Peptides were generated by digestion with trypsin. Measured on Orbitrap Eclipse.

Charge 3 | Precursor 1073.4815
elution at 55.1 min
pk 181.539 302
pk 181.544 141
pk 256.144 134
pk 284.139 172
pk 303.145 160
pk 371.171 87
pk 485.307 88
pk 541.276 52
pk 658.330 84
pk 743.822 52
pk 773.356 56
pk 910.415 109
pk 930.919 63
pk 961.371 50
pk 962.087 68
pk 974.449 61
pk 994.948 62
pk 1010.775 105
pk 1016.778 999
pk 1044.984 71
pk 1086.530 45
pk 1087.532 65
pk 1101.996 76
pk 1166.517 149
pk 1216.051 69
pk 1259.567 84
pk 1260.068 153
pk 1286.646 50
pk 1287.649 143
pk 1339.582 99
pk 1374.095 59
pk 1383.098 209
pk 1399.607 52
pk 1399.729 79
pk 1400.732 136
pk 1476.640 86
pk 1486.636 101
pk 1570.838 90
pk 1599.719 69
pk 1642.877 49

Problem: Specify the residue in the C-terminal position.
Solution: F (phenylalanine).

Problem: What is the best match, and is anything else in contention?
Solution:
#1 GLPWSC[+57.0215]SVEDVQNFLSDC[+57.0215]TIHDGAAGVHF, very high, 99%

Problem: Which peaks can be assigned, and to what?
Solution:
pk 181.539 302 [unknown]
pk 181.544 141 [unknown]
pk 256.144 134 [unknown]
pk 284.139 172 [unknown]
pk 303.145 160 [y2]
pk 371.171 87 [int. PWS]
pk 485.307 88 [unknown]
pk 541.276 52 [b5]
pk 658.330 84 [y7]
pk 743.822 52 [y14++]
pk 773.356 56 [y8]
pk 910.415 109 [y9]
pk 930.919 63 [y17++]
pk 961.371 50 [unknown]
pk 962.087 68 [unknown]
pk 974.449 61 [unknown]
pk 994.948 62 [y18++]
pk 1010.775 105 [unknown]
pk 1016.778 999 [y27+++]
pk 1044.984 71 [unknown]
pk 1086.530 45 [unknown]
pk 1087.532 65 [unknown]
pk 1101.996 76 [y20++]
pk 1166.517 149 [y21++]
pk 1216.051 69 [y22++]
pk 1259.567 84 [y23++]
pk 1260.068 153 [y23++ isotope]
pk 1286.646 50 [unknown]
pk 1287.649 143 [unknown]
pk 1339.582 99 [y24++]
pk 1374.095 59 [y25-H2O++]
pk 1383.098 209 [y25++]
pk 1399.607 52 [y13]
pk 1399.729 79 [unknown]
pk 1400.732 136 [unknown]
pk 1476.640 86 [unknown]
pk 1486.636 101 [y14]
pk 1570.838 90 [unknown]
pk 1599.719 69 [y15]
pk 1642.877 49 [unknown]